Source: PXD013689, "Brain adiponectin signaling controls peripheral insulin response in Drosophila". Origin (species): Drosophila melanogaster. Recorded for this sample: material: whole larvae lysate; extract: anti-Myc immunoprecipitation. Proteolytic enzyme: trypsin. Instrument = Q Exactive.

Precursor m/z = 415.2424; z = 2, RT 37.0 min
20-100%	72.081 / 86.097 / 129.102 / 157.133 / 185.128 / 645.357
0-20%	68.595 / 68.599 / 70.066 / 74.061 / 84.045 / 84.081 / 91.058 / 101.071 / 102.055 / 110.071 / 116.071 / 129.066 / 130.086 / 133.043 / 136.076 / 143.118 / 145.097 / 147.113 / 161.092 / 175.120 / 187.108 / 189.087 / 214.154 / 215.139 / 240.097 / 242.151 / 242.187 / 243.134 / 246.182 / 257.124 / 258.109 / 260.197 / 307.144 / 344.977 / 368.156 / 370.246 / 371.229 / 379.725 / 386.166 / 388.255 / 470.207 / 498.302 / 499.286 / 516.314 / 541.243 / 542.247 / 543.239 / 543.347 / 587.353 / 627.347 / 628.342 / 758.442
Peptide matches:
- ALEQQIK - 0.99
Mods: none
Theoretical neutral mass: 828.4705 Da
Matched intensity: 82%
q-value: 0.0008
Precursor neutral mass: 828.470 Da
Order taken from the database: none
Labelled peaks: 157.133 (a(2)); 86.097 (imm. L/I); 645.357 (y(5)); 129.102 (y(1)-H2O); 185.128 (b(2)); 84.081 (imm. K-NH3); 147.113 (y(1)); 368.156 (internal EQQ-H2O); 130.086 (y(1)-NH3); 627.347 (y(5)-H2O); 240.097 (internal EQ-H2O); 386.166 (internal EQQ); 516.314 (y(4)); 84.045 (imm. E-H2O); 101.071 (imm. Q); 260.197 (y(2)); 388.255 (y(3)); 215.139 (internal LE-CO); 371.229 (y(3)-NH3); 499.286 (y(4)-NH3); 258.109 (internal EQ); 102.055 (imm. E); 379.725 (y(6)²⁺); 370.246 (y(3)-H2O); 243.134 (internal LE); 257.124 (internal QQ); 498.302 (y(4)-H2O); 214.154 (internal QI-CO); 242.187 (y(2)-H2O); 242.151 (internal QI); 758.442 (y(6))